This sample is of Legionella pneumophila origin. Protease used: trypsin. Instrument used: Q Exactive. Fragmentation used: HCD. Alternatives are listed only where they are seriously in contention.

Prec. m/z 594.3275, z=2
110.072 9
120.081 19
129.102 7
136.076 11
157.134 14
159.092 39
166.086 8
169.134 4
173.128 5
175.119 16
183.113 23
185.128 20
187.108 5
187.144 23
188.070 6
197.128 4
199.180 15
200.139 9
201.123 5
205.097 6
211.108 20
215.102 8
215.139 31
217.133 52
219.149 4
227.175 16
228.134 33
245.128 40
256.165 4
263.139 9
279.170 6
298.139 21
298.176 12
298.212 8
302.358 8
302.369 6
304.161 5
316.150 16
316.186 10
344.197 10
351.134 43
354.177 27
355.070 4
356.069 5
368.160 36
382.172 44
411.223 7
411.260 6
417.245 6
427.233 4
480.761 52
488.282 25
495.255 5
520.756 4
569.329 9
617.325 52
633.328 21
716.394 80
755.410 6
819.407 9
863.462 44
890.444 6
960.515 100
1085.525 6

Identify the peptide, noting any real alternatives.
LNPFVEALER (confidence 99%)

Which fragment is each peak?
y1 +R: 175.12
y2 +E: 304.16
y3 +L: 417.25
y4 +A: 488.28
y5 +E: 617.33
y6 +V: 716.39
y7 +F: 863.46
y8 +P: 960.52
y8(2+): 480.76
b2 +LN: 228.13
b2-NH3: 211.11
a2: 200.14
int(PFV): 344.20
imm. F: 120.08

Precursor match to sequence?
Calculated m/z 594.3246 implies an error of +4.9 ppm.